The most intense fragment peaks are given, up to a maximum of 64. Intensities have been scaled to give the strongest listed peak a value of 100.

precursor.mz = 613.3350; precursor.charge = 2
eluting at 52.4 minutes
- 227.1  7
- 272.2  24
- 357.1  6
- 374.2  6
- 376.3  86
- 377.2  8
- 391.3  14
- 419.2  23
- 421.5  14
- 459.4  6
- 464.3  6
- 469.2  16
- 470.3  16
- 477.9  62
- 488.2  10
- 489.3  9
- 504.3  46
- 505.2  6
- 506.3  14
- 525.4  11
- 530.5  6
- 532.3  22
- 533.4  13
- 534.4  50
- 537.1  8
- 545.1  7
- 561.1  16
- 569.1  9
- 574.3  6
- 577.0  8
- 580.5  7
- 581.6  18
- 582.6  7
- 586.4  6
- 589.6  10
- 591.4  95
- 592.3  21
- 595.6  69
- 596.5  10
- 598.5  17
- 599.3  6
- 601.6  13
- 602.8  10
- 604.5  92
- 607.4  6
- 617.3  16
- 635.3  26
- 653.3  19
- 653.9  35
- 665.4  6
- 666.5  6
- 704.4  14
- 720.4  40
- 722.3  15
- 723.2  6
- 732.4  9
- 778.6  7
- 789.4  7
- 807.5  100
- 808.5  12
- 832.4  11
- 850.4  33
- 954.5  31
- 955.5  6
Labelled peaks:
376.3	y1
504.3	y2
591.4	y3
720.4	y4
807.5	y5
954.5	y6
477.9	y6++
534.4	y7++
272.2	b3
419.2	b4
506.3	b5
635.3	b6
722.3	b7
850.4	b8
574.3	y3-NH3
789.4	y5-H2O
488.2	b5-H2O
617.3	b6-H2O
704.4	b7-H2O
832.4	b8-H2O
391.3	a4
604.5	precursor-H2O++
377.2	y1 isotope
505.2	y2 isotope
592.3	y3 isotope
723.2	b7 isotope
808.5	y5 isotope
955.5	y6 isotope
Peptide: SALFSESQK(+229.16) (prob. 0.99)
Modified residues: a TMT 6/10/11-plex tag on K9
Mass error: +0.1 ppm
Share of listed intensity explained: 66%
Species: Homo sapiens

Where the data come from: Sample species: Homo sapiens. Sample conditions: strain: SH-SY5Y; material: cell lysate; extract: streptavidin enrichment of probe-labelled proteins. The sample was digested using trypsin. MS2 spectra: CID, acquired on Orbitrap Fusion Lumos. Expect fragment mass errors of up to 0.5 m/z.